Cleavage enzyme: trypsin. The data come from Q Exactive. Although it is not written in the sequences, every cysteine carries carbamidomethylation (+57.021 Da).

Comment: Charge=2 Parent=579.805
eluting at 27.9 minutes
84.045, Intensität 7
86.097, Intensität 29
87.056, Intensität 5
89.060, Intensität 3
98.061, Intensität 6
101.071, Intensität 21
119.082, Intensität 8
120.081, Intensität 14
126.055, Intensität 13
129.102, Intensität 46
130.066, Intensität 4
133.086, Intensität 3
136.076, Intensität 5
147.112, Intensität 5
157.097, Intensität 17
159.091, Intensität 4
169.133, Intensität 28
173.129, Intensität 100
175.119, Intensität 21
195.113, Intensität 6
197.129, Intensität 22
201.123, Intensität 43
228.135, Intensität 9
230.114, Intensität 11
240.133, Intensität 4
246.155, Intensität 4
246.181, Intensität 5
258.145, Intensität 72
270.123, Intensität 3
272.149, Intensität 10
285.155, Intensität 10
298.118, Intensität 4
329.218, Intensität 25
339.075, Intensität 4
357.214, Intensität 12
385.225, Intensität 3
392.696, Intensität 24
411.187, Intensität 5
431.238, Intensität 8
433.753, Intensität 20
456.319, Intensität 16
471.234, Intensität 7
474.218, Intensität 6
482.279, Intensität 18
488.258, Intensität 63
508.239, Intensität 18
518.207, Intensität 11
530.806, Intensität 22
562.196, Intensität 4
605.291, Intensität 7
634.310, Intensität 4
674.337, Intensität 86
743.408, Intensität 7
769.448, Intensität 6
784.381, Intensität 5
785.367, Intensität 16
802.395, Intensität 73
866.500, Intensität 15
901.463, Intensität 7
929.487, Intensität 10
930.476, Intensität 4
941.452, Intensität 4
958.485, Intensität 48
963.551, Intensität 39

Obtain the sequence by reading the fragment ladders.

A neutral mass of 1157.595 Da follows from the precursor at m/z 579.805 with charge 2+.

The y series is read from the C-terminus and starts from water plus a proton (19.018):
y1 175.119: +156.101 = R
y2 246.155: +71.036 = A
y4 431.238: +185.083 = tentatively A + N, or G + Q, order unknown
y5 488.258: +57.020 = G
y6 674.337: +186.079 = W
y7 802.395: +128.058 = Q
y8 901.463: +99.068 = V
y9 958.485: +57.022 = G
Last y ion to MH+: 200.12 = tentatively L/I + S, or T + V, order unknown

b ladder, starting at 1.007 for a proton, read from the N-terminus:
b2 201.123: +200.116 = tentatively L/I + S, or T + V, order unknown
b3 258.145: +57.022 = G
b4 357.214: +99.069 = V

From these steps alone: [gap 200.116]GVQWG[gap 185.083]AR.

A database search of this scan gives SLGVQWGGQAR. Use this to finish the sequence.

200.116: SL, 200.116 by calculation
185.083: GQ, 185.080 by calculation
Peptide mass: 1157.594 Da (calculated).

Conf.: high, 99%
Peak labels:
84.045  imm. Q-NH3
86.097  imm. L/I
101.071  imm. Q
129.102  int(GV-CO)
157.097  int(GV)
159.091  imm. W
173.129  a2
175.119  y1
201.123  b2
228.135  int(VQ)
240.133  b3-H2O
246.155  y2
258.145  b3
285.155  int(GVQ)
329.218  a4
357.214  b4
431.238  y4
471.234  y5-NH3
488.258  y5
674.337  y6
785.367  y7-NH3
802.395  y7
901.463  y8
941.452  y9-NH3
958.485  y9